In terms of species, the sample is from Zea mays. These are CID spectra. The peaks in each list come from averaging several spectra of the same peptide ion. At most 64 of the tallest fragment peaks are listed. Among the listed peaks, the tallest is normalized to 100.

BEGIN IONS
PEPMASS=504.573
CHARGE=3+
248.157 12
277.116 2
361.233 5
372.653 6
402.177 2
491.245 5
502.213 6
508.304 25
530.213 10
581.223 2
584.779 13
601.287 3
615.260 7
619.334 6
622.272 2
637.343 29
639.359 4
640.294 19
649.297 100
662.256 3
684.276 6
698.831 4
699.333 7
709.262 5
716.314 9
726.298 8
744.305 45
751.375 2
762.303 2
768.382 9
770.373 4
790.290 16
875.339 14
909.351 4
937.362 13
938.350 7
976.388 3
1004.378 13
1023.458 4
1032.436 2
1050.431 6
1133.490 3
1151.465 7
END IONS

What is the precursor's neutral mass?
The m/z less the proton mass (1.00728), all multiplied by 3, is 1510.697 Da.

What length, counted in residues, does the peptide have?
12 residues long.

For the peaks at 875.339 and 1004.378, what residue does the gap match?
Peak-to-peak difference 129.039; matches glutamate (E), residue mass 129.043.

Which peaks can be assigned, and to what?
y2 +TK 248.157, y3 +I 361.233, y4 +F 508.304, y5 +E 637.343, y6 +M 768.382, y9(2+) +RDE 584.779, y10(2+) +E 649.297, y11(2+) +V 698.831, b5 615.260, b6 +E 744.305, b6(2+) 372.653, b7 +M 875.339, b8 +E 1004.378, b9 +F 1151.465, y5-18 619.334, y10-18(2+) 640.294, b6-18 726.298, a6 716.314, a8 976.388, int(EF) 277.116, int(EFIT) 491.245, int(ERDE) 530.213, y11(2+) M+1 699.333

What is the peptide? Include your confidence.
* DVERDEMEFITK [0.99]

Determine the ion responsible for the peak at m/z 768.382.
mz=768.382; ion=y6; description=the last 6 residues (MEFITK), charge 1+

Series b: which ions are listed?
b5, b6, b7, b8 and b9.